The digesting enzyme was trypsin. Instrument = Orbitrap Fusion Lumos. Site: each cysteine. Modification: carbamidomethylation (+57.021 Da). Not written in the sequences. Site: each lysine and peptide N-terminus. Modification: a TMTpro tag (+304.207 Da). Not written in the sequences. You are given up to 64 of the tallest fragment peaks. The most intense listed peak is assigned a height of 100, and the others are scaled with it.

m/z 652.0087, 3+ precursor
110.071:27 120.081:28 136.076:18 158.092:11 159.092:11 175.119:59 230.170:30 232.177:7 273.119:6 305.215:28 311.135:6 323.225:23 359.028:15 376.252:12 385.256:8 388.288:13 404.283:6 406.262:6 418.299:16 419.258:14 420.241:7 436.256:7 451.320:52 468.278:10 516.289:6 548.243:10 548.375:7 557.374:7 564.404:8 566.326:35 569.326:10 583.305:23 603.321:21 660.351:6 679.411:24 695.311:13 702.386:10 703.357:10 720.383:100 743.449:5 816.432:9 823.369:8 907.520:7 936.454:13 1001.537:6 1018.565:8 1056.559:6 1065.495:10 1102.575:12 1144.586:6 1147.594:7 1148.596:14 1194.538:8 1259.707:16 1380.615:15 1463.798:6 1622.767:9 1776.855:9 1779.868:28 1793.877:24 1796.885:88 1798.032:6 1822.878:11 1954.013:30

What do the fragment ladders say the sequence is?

The precursor ion at m/z 652.0087 carries charge 3+, so its neutral mass is 1953.004 Da.

y-ion series, C-terminus onward, starting at 19.018 (water plus a proton):
y1 175.119: +156.101 = R
y ion 548.243: +373.124 = an unread stretch
y ion 695.311: +147.068 = F
y ion 823.369: +128.058 = Q
y ion 936.454: +113.085 = L/I
y ion 1065.495: +129.041 = E
y ion 1194.538: +129.043 = E
y ion 1380.615: +186.077 = W
Delta (MH+ - last y): 573.40 = a gap that fits L/I + R, after taking off the terminal +304.21 (order open)

Starting from a proton (1.007), the b series reads from the N-terminus:
b1 418.299: +417.292 = L/I with the terminal +304.21
b ion 1018.565: +600.266 = an unread stretch
b ion 1259.707: +241.142 = a gap that fits L/I + Q (order open)
b ion 1463.798: +204.091 = a gap that fits F + G (order open)

The complement of y 1380.615 lies 156.10 from b 418.299: R
The complement of y 548.243 lies 57.02 from b 1463.798: G
The complement of y 175.119 lies 316.10 from b 1463.798: an unread stretch

What the steps support is LRWEELQFG(316.10 Da)R; they leave the rest open. Read L as L or I.

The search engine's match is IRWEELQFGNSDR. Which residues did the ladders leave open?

NSD accounts for the 316.10 gap (calc. 316.102).
Its calculated mass is 1953.003 Da, and the precursor gives 1953.004.

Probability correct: 99%
Peak assignments: 120.081 imm(F); 158.092 y1-NH3; 159.092 imm(W); 175.119 y1; 273.119 y2-NH3; 305.215 tag ion; 418.299 b1; 436.256 b4-H2O++; 548.243 y5; 557.374 b2-NH3; 566.326 b6++; 695.311 y6; 743.449 b3-NH3; 823.369 y7; 936.454 y8; 1001.537 b5-NH3; 1018.565 b5; 1065.495 y9; 1194.538 y10; 1259.707 b7; 1380.615 y11; 1463.798 b9; 1954.013 precursor